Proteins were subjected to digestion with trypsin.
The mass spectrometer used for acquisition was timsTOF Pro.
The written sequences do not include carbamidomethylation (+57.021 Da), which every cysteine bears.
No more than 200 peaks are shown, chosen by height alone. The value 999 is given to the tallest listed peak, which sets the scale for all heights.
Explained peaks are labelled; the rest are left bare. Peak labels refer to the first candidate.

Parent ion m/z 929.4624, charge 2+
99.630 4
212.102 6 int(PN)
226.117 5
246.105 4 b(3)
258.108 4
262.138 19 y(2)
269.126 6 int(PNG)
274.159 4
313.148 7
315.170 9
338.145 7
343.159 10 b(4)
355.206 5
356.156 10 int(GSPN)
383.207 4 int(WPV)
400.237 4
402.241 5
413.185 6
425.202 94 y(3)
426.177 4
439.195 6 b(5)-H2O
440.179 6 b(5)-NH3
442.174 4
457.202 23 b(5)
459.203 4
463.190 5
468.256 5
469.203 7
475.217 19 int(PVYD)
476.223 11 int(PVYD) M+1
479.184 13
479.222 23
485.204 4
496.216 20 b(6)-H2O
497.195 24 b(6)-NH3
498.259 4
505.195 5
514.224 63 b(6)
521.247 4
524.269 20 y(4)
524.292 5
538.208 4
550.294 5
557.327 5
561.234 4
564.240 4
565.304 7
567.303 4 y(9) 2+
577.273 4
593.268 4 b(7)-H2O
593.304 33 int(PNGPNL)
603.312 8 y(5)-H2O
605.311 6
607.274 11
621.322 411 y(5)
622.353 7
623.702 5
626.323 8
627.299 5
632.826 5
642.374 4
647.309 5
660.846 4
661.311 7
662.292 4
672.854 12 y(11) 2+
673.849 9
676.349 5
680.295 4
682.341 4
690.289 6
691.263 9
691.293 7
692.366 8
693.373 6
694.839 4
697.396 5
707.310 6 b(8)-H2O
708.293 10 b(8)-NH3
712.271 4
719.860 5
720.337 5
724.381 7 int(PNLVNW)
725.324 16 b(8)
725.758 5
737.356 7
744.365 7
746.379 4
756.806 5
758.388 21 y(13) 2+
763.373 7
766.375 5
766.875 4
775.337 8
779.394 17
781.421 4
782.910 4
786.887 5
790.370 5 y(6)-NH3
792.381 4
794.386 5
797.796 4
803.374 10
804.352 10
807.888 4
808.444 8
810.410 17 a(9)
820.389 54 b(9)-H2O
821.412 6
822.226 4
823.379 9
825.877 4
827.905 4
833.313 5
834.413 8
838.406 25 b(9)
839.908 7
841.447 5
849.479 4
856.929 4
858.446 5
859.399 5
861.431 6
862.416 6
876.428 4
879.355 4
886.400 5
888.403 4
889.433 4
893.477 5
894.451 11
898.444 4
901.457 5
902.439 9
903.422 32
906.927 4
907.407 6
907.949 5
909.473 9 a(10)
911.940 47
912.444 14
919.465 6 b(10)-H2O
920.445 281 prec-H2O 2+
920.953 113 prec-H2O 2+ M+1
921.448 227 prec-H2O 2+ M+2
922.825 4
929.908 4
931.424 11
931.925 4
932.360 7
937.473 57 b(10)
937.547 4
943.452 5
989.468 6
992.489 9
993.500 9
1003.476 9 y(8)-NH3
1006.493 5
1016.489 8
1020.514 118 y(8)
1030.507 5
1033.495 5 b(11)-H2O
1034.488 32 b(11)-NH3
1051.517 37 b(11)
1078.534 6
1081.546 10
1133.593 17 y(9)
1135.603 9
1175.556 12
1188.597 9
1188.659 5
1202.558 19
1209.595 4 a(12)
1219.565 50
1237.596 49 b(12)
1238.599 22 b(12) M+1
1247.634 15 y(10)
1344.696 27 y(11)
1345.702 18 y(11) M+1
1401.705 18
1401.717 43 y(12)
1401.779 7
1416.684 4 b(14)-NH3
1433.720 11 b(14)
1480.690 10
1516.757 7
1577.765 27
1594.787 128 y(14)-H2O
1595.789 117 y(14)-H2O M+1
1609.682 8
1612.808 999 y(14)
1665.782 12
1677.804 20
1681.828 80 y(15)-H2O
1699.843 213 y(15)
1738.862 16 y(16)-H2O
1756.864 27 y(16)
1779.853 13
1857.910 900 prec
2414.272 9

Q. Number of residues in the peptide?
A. It has 17 residues.

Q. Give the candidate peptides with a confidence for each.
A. TGSPNGPNLVNWPVYDK
Certainty: almost certain

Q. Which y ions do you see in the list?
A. y2, y3, y4, y5, y8, y9, y10, y11, y12, y13, y14, y15 and y16.

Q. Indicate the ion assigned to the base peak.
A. The peak at m/z 1612.808 is assigned to y(14), which represents the last 14 residues (PNGPNLVNWPVYDK), charge 1+.